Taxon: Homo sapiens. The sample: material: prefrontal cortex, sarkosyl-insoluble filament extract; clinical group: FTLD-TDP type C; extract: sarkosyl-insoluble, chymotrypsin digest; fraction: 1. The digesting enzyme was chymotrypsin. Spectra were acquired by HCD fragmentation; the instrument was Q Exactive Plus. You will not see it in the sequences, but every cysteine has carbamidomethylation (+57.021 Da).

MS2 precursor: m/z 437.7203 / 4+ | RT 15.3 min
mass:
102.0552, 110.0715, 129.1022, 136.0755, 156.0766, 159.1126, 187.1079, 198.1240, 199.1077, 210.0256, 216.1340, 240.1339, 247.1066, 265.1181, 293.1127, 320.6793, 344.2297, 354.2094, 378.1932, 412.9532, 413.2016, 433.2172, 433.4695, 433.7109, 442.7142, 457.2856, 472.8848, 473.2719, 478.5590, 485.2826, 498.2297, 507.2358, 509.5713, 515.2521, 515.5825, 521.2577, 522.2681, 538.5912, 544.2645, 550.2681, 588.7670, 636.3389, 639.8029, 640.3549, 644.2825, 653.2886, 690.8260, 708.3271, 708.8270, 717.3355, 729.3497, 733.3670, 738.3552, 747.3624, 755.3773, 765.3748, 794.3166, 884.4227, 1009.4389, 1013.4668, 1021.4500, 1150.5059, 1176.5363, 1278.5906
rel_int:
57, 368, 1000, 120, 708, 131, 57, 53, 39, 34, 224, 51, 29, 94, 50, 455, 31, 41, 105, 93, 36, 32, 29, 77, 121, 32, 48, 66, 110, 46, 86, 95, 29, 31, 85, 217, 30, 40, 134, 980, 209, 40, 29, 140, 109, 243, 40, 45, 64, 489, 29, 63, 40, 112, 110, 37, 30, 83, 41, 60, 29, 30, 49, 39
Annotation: 156.0766 y1, 640.3549 y6, 320.6793 y6 2+, 755.3773 y7, 378.1932 y7 2+, 884.4227 y8, 442.7142 y8 2+, 1013.4668 y9, 507.2358 y9 2+, 1176.5363 y10, 588.7670 y10 2+, 653.2886 y11 2+, 717.3355 y12 2+, 478.5590 y12 3+, 521.2577 y13 3+, 550.2681 y14 3+, 412.9532 y14 4+, 187.1079 b2, 738.3552 y7-NH3, 433.7109 y8-H2O 2+, 498.2297 y9-H2O 2+, 644.2825 y11-H2O 2+, 708.3271 y12-H2O 2+, 708.8270 y12-NH3 2+, 159.1126 a2, 433.2172 precursor-H2O 4+, 198.1240 SK-H2O internal, 216.1340 SK internal, 265.1181 EY-CO internal, 293.1127 EY internal, 344.2297 SKK internal, 473.2719 SKKE internal, 102.0552 immonium E, 110.0715 immonium H, 136.0755 immonium Y, 413.2016 y14 4+ M+1, 433.4695 precursor-H2O 4+ M+1
Leading candidate: VSKKEYEEDGSRAIH
Assignment confidence: 75%
Also possible: VSKKEYEEDGARSIH 15%
Neutral mass: 1746.852 Da